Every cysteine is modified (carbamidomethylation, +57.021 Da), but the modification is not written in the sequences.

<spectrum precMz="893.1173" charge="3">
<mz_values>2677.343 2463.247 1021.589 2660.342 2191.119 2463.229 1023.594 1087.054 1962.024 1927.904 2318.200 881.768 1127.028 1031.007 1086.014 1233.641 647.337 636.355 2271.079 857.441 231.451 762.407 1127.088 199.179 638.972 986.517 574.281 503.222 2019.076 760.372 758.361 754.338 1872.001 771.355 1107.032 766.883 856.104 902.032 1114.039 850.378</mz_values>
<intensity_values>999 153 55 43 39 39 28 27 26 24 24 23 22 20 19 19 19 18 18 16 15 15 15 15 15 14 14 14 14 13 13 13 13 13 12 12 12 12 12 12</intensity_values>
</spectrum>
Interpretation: GGNMKEVFTRFCTGLTQIETLFK (low, 60%)
Ion assignments:
- y14++, 857.441
- y18-NH3++, 1087.054
- b20-H2O++, 1127.028
- y11-NH3, 1233.641
- b17, 1927.904
- y16, 1962.024
- b20, 2271.079
- y19, 2318.200
- precursor, 2677.343

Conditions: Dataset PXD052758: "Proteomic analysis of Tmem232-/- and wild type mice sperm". The sample originates from Mus musculus. The sample: material: sperm from caudal epididymis; time: 8 weeks old; multiplexed genotypes: Tmem232 knockout and wild type. Peptides were produced with trypsin as the protease. The data come from timsTOF Pro. The peak lists were processed by MaxQuant, which moves fragments of known charge to their 1+ m/z.